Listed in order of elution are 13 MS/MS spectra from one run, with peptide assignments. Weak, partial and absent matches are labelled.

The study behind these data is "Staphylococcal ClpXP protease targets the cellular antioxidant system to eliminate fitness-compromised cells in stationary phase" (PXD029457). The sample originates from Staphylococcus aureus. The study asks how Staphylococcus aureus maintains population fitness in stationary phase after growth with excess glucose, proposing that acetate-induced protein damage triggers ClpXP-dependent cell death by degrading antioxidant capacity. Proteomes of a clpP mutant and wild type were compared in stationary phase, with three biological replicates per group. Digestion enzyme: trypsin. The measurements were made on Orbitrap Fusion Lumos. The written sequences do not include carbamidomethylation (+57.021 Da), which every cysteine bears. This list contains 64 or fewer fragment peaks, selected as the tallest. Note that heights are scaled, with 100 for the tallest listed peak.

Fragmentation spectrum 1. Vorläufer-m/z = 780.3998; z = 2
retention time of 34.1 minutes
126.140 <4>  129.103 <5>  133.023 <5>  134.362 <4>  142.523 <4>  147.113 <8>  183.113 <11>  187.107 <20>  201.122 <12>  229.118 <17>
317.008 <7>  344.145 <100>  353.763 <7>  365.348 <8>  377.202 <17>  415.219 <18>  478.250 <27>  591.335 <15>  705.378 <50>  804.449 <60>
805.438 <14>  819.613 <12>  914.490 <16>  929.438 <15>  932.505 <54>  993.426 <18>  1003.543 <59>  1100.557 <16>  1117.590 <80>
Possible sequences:
- LDDVNAQVNLTTEK	confident
Ion assignments: b3 at 344.145 | y10 at 1117.590 | y7 at 804.449 | y9 at 1003.543 | y8 at 932.505 | y6 at 705.378 | y4 at 478.250 | y3 at 377.202 | b2 at 229.118 | y8-18 at 914.490 | y10-17 at 1100.557 | y5 at 591.335 | a2 at 201.122 | y1 at 147.113 | y1-18 at 129.103

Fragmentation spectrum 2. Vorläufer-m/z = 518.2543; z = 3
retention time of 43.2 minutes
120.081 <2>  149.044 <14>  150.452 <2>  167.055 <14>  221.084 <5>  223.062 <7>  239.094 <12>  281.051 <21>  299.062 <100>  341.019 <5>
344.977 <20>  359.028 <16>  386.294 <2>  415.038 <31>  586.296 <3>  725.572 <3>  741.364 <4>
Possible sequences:
- AYYLGLMSSTQYR	tentative
Ion assignments: y6 at 741.364

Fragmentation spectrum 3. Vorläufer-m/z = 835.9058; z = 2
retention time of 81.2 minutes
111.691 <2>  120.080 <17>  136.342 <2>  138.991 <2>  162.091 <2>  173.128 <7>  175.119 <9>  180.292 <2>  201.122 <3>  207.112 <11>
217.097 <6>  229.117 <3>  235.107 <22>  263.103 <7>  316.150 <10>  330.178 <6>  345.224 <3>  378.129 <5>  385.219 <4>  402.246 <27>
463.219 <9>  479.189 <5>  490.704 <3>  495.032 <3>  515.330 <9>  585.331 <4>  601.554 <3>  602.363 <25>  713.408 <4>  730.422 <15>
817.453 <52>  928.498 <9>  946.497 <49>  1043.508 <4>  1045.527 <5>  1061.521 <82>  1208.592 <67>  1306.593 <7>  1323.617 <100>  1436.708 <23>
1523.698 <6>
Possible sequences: no peptide assigned

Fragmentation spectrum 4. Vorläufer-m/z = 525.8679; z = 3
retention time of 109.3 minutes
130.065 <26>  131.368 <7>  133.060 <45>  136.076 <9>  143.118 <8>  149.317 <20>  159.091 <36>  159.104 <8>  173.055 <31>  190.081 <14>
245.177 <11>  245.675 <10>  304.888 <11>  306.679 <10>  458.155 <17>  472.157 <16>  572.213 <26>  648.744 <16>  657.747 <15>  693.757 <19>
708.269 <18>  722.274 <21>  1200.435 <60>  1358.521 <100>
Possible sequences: no peptide assigned

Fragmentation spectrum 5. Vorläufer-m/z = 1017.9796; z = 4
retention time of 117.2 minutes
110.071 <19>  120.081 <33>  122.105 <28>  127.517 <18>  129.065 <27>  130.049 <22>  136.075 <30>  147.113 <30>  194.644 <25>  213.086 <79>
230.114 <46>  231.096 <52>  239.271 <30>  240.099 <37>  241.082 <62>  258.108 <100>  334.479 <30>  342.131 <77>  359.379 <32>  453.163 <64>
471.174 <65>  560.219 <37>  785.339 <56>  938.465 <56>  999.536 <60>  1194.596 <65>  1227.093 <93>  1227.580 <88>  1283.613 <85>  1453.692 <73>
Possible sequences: unassigned

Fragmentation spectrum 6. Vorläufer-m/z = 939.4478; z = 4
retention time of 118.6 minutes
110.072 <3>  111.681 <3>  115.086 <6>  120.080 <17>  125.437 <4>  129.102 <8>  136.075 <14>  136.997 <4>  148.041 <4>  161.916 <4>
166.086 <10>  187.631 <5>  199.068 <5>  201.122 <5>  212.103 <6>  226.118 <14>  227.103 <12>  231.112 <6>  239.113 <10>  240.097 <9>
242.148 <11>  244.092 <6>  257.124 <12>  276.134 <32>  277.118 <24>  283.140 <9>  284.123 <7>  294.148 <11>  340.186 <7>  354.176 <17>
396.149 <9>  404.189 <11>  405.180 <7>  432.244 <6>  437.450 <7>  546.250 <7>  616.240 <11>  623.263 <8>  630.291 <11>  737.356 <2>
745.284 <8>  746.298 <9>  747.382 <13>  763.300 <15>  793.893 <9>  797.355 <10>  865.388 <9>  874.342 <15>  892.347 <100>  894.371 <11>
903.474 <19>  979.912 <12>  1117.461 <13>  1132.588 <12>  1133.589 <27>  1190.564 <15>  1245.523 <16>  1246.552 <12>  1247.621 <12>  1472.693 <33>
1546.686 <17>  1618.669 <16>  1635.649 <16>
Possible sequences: unidentified

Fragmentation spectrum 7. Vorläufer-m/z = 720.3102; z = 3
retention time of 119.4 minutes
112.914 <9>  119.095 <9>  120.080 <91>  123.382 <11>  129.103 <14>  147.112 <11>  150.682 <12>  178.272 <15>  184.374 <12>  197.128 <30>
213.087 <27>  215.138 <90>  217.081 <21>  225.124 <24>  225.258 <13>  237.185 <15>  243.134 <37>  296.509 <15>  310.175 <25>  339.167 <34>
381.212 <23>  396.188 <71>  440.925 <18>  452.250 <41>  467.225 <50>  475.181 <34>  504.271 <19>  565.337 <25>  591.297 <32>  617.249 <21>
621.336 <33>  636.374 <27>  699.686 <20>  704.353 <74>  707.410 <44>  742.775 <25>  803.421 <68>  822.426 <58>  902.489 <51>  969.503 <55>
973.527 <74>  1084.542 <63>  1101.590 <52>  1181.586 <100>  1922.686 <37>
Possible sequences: none found
Some peaks fit a peptide that may have been co-isolated: EIVSEGTDFPDFDAALAAYK (3+, m/z 720.35): y1 at 147.112 | b2 at 243.134 | y2 at 310.175 | y3 at 381.212 | y4 at 452.250 | y5 at 565.337 | y6 at 636.374 | y7 at 707.410 | y9 at 969.503 | y11 at 1181.586

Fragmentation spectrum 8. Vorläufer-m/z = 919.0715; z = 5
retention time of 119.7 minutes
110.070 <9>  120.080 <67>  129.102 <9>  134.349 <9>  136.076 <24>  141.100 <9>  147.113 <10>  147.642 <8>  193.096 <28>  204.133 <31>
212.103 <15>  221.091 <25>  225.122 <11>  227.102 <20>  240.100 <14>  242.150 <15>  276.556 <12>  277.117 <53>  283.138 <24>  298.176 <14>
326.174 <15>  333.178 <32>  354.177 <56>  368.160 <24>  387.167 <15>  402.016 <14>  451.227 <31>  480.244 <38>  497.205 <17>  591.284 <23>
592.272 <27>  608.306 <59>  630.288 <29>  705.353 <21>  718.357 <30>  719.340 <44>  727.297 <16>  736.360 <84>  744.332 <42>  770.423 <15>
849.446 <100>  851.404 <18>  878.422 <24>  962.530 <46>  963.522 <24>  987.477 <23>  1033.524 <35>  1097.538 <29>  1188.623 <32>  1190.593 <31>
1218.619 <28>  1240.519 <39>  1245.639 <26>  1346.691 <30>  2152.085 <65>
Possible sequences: unidentified

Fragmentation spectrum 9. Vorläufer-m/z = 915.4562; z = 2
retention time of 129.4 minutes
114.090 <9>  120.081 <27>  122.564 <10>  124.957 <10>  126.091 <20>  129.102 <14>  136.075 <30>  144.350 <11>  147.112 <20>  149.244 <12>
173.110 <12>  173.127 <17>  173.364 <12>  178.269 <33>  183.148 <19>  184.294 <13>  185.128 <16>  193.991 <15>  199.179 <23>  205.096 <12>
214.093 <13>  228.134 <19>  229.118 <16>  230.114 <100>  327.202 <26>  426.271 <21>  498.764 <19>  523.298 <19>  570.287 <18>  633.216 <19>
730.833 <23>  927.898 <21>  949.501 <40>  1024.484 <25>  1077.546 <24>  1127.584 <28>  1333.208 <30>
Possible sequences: no confident match

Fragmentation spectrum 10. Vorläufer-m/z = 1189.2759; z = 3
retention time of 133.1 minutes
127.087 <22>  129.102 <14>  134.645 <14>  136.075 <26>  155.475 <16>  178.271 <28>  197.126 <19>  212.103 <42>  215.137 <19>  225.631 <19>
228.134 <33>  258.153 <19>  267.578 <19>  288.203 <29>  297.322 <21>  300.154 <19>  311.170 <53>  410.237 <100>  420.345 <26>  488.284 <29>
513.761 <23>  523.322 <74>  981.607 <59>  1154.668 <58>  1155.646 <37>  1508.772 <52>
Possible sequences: unassigned

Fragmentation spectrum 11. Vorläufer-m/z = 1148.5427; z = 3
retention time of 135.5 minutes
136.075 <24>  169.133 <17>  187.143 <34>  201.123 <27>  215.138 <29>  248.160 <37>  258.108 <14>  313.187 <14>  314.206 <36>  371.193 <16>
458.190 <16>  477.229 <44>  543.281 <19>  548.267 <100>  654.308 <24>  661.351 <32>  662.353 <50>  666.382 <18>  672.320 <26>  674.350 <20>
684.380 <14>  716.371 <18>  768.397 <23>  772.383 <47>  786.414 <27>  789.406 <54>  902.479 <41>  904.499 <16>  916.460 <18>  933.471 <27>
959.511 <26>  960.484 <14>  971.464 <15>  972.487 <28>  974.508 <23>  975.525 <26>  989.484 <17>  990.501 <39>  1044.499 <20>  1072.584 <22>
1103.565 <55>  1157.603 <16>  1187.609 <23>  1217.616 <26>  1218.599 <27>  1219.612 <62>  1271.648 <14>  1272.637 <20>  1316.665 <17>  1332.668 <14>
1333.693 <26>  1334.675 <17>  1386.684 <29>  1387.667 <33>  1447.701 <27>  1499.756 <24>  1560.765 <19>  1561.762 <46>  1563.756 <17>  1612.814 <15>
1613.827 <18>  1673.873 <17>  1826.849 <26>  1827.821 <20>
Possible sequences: no reliable match

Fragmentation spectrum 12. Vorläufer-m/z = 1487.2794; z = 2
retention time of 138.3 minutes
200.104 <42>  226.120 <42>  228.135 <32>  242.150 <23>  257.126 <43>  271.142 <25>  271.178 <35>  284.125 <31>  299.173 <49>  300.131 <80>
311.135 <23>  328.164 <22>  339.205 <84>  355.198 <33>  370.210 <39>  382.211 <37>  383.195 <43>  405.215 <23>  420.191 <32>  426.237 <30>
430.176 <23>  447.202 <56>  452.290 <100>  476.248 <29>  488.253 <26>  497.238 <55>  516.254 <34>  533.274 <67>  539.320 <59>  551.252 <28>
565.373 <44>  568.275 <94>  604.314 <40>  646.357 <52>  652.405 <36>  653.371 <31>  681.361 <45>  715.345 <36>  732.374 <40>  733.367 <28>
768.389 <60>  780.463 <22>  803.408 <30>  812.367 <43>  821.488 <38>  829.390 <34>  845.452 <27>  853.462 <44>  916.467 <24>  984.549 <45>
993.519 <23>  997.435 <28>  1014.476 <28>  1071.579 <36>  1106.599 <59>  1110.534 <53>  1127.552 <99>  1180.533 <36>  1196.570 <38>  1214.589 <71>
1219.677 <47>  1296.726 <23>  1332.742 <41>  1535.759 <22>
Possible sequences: no reliable match

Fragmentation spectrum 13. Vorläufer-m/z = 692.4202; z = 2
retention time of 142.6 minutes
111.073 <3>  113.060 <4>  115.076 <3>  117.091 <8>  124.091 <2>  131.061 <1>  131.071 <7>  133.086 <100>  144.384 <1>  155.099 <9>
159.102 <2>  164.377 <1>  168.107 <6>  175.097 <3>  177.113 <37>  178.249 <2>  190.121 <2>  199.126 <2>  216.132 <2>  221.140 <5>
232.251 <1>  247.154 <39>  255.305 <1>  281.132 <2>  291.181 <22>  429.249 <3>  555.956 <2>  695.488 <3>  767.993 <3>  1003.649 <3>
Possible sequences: none found